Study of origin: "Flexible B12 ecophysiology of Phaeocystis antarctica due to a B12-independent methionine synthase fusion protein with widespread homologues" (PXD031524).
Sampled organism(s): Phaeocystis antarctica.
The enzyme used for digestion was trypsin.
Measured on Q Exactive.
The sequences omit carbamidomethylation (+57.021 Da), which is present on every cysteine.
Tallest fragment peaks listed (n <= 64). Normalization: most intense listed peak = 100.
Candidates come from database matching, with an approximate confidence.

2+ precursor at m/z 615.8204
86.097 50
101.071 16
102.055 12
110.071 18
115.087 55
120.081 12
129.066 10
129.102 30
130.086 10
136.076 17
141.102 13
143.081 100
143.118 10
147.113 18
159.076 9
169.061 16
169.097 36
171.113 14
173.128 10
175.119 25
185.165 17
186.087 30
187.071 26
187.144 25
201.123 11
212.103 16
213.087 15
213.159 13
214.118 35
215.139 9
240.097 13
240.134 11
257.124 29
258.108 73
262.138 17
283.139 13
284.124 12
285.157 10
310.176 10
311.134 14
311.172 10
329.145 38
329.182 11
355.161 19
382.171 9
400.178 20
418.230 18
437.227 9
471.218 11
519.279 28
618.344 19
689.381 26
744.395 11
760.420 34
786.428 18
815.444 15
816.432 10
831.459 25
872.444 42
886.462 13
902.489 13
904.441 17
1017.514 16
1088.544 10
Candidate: AAADAAAAVTGVDK
Est. probability: 99%
Formula: C51H87N15O20
Error: +0.9 ppm
Bond coverage: 11 of 13
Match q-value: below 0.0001
Source protein: Electron transfer flavoprotein alpha/beta-subunit N-terminal domain-containing protein (PANT1444_LOCUS16932, A0A7S0F3M5)
Residues: 70-83
Protein's organism: Phaeocystis antarctica
Observed mass: 1229.626 Da
Explained peaks: a2 (115.087); y1-18 (129.102); y1-17 (130.086); b2 (143.081); y1 (147.113); b3 (214.118); int(AAD) (258.108); y2 (262.138); int(AAAA) (285.157); b4-18 (311.134); b4 (329.145); int(AVTG) (329.182); b5-18 (382.171); b5 (400.178); y4 (418.230); b6 (471.218); y5 (519.279); y6 (618.344); y7 (689.381); y8 (760.420); y9 (831.459); y10 (902.489); y11 (1017.514); y12 (1088.544)